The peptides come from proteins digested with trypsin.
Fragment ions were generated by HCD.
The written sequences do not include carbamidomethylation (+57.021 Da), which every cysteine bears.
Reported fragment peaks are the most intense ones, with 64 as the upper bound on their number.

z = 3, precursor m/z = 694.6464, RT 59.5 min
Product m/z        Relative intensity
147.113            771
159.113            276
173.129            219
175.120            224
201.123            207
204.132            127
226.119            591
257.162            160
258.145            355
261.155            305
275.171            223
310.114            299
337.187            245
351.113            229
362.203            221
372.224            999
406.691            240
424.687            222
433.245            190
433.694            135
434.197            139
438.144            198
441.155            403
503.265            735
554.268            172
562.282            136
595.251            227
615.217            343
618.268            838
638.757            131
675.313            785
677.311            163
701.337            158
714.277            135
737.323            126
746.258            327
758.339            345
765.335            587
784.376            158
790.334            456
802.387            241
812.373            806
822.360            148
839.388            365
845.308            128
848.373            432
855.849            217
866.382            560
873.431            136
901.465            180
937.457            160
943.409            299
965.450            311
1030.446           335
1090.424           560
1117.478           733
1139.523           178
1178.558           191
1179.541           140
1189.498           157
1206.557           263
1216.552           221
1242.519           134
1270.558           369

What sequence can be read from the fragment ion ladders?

Precursor record: m/z 694.6464 | charge 3+ | neutral mass 2080.917 Da.

y ladder as read from the C-terminus, with water plus a proton (19.018) as the base:
y1 147.113: +128.095 = K
y2 275.171: +128.058 = Q
y3 372.224: +97.053 = P
y4 503.265: +131.041 = M
y6 675.313: +172.048 = a mass that would fit D + G
y7 812.373: +137.060 = H
y8 943.409: +131.036 = M
y9 1030.446: +87.037 = S
y10 1117.478: +87.032 = S
y11 1216.552: +99.074 = V
Beyond the last y ion, up to the whole peptide (MH+): 865.37 = an unresolved gap

b ions: N-terminus first, starting mass one proton (1.007):
b(n) 618.268: +617.261 = an unresolved gap
b(n) 765.335: +147.067 = F
b(n) 866.382: +101.047 = T
b(n) 965.450: +99.068 = V
b(n) 1139.523: +174.073 = perhaps S + S
b(n) 1270.558: +131.035 = M

Putting the steps together: <617.261>FTVSSMH<172.048>MPQK. This is not a full sequence.

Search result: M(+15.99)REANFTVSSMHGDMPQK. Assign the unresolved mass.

617.261 = M(+15.99)REAN (calculated 617.259)
172.048 = GD (calculated 172.048)
Peptide mass: 2080.913 Da (calculated).

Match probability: 0.99
Explained peaks: y(1) 147.113, int TV-CO 173.129, int TV 201.123, int PQ 226.119, y(2)-H2O 257.162, y(2)-NH3 258.145, y(2) 275.171, int HGD 310.114, y(3) 372.224, y(7)++ 406.691, b(7)-H2O++ 424.687, b(7)++ 433.694, b(7)++ M+1 434.197, int MHGD 441.155, y(4) 503.265, b(5)-CH4SO 554.268, b(5) 618.268, y(6) 675.313, b(6)-CH4SO 701.337, b(6) 765.335, b(14)++ 790.334, b(7)-CH4SO 802.387, y(7) 812.373, b(7)-H2O 848.373, b(15)++ 855.849, b(7) 866.382, a(8) 937.457, y(8) 943.409, b(8) 965.450, y(9) 1030.446, y(10) 1117.478, b(10) 1139.523, b(11)-CH4SO 1206.557, y(11) 1216.552, b(11) 1270.558